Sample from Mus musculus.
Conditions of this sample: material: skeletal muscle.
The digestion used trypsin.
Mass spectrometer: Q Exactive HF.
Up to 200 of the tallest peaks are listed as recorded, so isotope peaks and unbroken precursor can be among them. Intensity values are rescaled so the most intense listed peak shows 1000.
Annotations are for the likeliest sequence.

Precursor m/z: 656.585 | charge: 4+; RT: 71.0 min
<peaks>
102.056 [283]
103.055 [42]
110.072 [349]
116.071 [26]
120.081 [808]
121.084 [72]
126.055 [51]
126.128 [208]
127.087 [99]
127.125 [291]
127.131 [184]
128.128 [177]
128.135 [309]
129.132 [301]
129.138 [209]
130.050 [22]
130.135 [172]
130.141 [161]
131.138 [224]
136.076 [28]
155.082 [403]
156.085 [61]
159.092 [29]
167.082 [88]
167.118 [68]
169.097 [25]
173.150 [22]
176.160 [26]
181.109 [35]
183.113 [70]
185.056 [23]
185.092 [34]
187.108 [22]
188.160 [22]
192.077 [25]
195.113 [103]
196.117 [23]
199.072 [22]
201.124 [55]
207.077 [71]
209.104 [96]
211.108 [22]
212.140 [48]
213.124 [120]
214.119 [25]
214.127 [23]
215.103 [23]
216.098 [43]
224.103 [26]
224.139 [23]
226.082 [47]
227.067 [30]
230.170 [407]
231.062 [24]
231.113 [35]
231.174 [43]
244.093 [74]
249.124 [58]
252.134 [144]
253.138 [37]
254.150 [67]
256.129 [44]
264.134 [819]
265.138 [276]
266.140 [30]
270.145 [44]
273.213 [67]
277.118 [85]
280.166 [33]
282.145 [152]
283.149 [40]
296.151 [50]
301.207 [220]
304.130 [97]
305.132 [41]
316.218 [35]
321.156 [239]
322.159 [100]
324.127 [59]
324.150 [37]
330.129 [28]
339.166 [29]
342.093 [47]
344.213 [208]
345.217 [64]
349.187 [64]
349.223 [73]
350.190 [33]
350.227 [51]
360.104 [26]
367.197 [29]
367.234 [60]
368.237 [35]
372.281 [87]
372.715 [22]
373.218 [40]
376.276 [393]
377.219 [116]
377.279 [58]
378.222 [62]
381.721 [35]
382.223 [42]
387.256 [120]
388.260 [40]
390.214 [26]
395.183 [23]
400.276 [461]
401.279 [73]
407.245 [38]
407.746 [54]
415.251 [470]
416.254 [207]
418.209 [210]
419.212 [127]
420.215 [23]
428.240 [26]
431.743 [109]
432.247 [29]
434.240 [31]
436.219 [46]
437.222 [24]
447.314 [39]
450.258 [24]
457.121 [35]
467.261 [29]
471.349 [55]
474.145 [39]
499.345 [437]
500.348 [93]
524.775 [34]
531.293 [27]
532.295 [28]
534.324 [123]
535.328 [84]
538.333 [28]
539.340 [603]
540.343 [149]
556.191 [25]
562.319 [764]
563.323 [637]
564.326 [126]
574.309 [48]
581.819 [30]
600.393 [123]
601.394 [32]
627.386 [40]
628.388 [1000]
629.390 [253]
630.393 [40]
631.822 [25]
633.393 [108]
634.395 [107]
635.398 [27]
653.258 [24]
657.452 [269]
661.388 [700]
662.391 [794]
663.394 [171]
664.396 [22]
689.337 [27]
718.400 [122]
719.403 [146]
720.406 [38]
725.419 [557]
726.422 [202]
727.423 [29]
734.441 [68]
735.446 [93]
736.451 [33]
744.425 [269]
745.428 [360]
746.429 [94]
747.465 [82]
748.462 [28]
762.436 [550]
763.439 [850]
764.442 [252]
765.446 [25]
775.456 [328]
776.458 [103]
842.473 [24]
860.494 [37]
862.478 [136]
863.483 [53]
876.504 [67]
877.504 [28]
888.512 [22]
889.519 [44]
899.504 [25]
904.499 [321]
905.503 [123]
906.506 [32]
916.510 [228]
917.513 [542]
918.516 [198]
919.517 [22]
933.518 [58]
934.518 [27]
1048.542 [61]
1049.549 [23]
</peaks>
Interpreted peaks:
y_1	376.276
y_2	539.340
y_3	725.419
y_4	862.478
y_4²⁺	431.743
y_5	933.518
y_5²⁺	467.261
y_6	1048.542
y_6²⁺	524.775
y_7²⁺	574.309
y_8²⁺	631.822
y_9²⁺	689.337
b_1	301.207
b_2	400.276
b_3	499.345
b_4	628.388
b_5	775.456
b_6	904.499
a_1	273.213
a_2	372.281
a_3	471.349
a_4	600.393
a_5	747.465
a_6	876.504
int. DDV	330.129
int. EDD-H2O	342.093
int. EDD	360.104
int. AHW	395.183
int. NEDD	474.145
imm(E)	102.056
imm(H)	110.072
imm(F)	120.081
imm(Y)	136.076
imm(W)	159.092
cleaved tag	230.170
reporter ion	126.128
reporter ion	127.125
reporter ion	127.131
reporter ion	128.128
reporter ion	128.135
reporter ion	129.132
reporter ion	129.138
reporter ion	130.135
reporter ion	130.141
reporter ion	131.138
imm(F)+i	121.084
cleaved tag+i	231.174
y_1+i	377.279
b_2+i	401.279
y_4²⁺+i	432.247
b_3+i	500.348
y_2+i	540.343
a_4+i	601.394
b_4+i	629.390
b_4+2i	630.393
y_3+i	726.422
y_3+2i	727.423
a_5+i	748.462
b_5+i	776.458
y_4+i	863.483
a_6+i	877.504
b_6+i	905.503
b_6+2i	906.506
y_5+i	934.518
y_6+i	1049.549
Leading candidate: [+229.1629]-AVVEFEVNEDDVDAHWYK[+229.1629] (very strong, 99%)
Chemical formula: C114[13C]8H177N25[15N]2O37
Calculated mass: 2622.3008 Da
Organism: Mus musculus